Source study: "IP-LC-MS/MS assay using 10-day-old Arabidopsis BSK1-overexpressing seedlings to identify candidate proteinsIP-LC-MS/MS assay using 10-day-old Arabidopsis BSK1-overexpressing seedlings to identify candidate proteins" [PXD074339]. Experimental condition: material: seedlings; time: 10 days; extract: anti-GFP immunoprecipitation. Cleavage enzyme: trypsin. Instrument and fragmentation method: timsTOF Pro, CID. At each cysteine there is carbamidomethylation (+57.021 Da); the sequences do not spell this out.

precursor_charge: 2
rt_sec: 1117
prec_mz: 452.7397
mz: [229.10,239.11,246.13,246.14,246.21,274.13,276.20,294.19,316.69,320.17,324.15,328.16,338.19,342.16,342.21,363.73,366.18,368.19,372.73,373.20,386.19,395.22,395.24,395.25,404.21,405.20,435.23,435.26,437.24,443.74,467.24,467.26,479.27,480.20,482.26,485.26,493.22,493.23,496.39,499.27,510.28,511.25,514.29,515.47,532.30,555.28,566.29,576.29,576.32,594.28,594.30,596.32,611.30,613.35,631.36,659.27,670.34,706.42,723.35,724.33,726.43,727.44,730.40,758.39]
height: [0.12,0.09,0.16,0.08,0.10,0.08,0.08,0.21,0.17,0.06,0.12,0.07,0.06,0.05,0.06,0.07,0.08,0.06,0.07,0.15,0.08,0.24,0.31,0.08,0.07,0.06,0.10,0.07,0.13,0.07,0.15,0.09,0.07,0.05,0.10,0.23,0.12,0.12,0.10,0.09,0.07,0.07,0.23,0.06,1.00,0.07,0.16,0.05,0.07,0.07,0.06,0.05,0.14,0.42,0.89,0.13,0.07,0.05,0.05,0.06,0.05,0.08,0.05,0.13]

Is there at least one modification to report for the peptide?
No modifications to list.

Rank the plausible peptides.
CIVHTFK (confidence 0.90)

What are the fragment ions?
{"294.19": "y2", "395.22": "y3", "532.30": "y4", "631.36": "y5", "372.73": "y6(2+)", "373.20": "b3", "611.30": "b5", "514.29": "y4-H2O", "613.35": "y5-H2O", "726.43": "y6-H2O", "363.73": "y6-H2O(2+)", "246.13": "a2", "443.74": "precursor-H2O(2+)", "320.17": "int VHT-H2O", "338.19": "int VHT", "386.19": "int HTF", "485.26": "int VHTF"}

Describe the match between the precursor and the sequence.
Theory gives m/z 452.7391; the error is then +1.3 ppm.

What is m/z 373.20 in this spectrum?
You are looking at b3 at m/z 373.20, which corresponds to the first 3 residues (CIV), charge 1+.

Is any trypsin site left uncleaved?
No site was missed.

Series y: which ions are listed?
y2, y3, y4, y5 and y6.